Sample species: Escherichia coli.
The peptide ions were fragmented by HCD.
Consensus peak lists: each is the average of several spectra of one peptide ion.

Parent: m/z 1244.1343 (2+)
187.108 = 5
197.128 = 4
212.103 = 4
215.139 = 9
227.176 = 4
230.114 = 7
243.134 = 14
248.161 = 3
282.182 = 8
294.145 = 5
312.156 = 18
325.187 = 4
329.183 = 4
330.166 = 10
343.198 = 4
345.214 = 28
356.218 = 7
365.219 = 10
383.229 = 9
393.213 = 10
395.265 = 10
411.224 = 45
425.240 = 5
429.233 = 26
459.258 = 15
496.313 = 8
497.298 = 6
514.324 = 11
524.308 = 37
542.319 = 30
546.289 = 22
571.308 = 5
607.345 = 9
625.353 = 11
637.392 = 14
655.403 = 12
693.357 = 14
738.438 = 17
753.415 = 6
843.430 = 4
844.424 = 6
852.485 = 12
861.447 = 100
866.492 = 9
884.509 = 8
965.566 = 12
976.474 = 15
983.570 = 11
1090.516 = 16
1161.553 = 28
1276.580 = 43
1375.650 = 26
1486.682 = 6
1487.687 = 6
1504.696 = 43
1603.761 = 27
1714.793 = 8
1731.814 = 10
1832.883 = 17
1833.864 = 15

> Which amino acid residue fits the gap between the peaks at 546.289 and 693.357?
Spacing 147.068 -> phenylalanine (F), residue mass 147.068.

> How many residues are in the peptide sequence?
23 amino acid residues.

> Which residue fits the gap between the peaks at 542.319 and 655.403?
Measured gap 113.084 versus residue mass 113.084: a match to leucine or isoleucine (L/I).

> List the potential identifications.
EISVLLTQVEVDANDPAFSNPTK
P(correct): 0.99

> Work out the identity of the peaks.
mz,ion
248.161,y(2) +TK
345.214,y(3) +P
459.258,y(4) +N
546.289,y(5) +S
693.357,y(6) +F
861.447,y(8) +PA
976.474,y(9) +D
1090.516,y(10) +N
1161.553,y(11) +A
1276.580,y(12) +D
1375.650,y(13) +V
1504.696,y(14) +E
1603.761,y(15) +V
1731.814,y(16) +Q
1832.883,y(17) +T
243.134,b(2) +EI
330.166,b(3) +S
429.233,b(4) +V
542.319,b(5) +L
655.403,b(6) +L
884.509,b(8) +TQ
983.570,b(9) +V
843.430,y(8)-H2O
844.424,y(8)-NH3
1486.682,y(14)-H2O
1714.793,y(16)-NH3
312.156,b(3)-H2O
411.224,b(4)-H2O
524.308,b(5)-H2O
637.392,b(6)-H2O
738.438,b(7)-H2O
866.492,b(8)-H2O
965.566,b(9)-H2O
215.139,a(2)
514.324,a(5)
187.108,int. SV
212.103,int. NP
227.176,int. LL
230.114,int. TQ
325.187,int. LTQ-H2O
329.183,int. TQV
343.198,int. LTQ
1487.687,y(14)-H2O iso1
1833.864,y(17) iso1

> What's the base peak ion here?
The identity of the m/z 861.447 peak is y(8): the last 8 residues (PAFSNPTK), charge 1+.

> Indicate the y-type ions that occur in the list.
y2, y3, y4, y5, y6, y8, y9, y10, y11, y12, y13, y14, y15, y16 and y17.

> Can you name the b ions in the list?
b2, b3, b4, b5, b6, b8 and b9.